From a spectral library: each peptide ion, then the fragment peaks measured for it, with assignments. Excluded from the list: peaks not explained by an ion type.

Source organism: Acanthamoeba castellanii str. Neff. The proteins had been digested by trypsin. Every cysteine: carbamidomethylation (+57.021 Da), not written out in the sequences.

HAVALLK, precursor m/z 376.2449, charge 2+
'110.072','100' [Imm-H] '379.210','70' [b4] '130.086','54' [y1-NH3] '147.113','51' [y1]
'492.295','50' [b5] '129.102','48' [y1-H2O] '209.104','47' [b2] '308.172','25' [b3]
'181.109','21' [a2] '464.299','19' [a5] '260.197','14' [y2] '290.162','10' [b3-H2O]
'242.152','10' [AVA internal] '284.197','5' [VAL internal]
Est. probability: 95%